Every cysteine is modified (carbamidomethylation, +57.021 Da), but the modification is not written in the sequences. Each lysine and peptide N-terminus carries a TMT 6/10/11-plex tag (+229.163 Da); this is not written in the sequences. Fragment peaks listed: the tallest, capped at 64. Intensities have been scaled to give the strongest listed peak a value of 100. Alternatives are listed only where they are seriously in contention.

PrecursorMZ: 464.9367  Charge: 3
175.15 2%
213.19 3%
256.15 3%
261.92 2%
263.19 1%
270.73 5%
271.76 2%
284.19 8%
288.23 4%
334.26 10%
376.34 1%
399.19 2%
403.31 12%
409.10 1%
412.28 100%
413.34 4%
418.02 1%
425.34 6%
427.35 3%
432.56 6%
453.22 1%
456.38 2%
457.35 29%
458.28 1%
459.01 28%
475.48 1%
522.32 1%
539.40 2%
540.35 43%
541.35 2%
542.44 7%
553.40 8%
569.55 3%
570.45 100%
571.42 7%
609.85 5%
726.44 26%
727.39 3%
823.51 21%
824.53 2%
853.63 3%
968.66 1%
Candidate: LNIPWN(deam)HIR, 0.99
Intensity explained: 89% | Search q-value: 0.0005 | Source protein: L-aminoadipate-semialdehyde dehydrogenase-phosphopantetheinyl transferase (AASDHPPT, Q9NRN7) | Location: 75-83 | Taxon: Homo sapiens | Observed mass: 1391.788 Da
Explained peaks:
175.15,y(1)
288.23,y(2)
425.34,y(3)
213.19,y(3)²⁺
540.35,y(4)
270.73,y(4)²⁺
726.44,y(5)
823.51,y(6)
412.28,y(6)²⁺
457.35,b(2)
570.45,b(3)
334.26,b(4)²⁺
853.63,b(5)
427.35,b(5)²⁺
968.66,b(6)
609.85,b(8)²⁺
403.31,y(6)-H2O²⁺
542.44,a(3)
459.01,p-H2O³⁺
458.28,b(2) iso1
541.35,y(4) iso1
571.42,b(3) iso1
727.39,y(5) iso1
824.53,y(6) iso1

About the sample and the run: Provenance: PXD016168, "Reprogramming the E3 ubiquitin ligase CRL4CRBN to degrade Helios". The sample was prepared from Homo sapiens. Conditions of this sample: run type: fraction series; strain: Jurkat; material: cells; health: T-cell acute lymphoblastic leukemia cell line; time: 4 hours; tmt channels: vehicle (DMSO) x3, ALV1 1 µM, ALV2 1 µM; fraction: 16. Digestion was done with trypsin. Fragmentation by CID; spectra measured on Orbitrap Fusion Lumos. Low-resolution MS/MS; allow 0.5 m/z on fragment masses.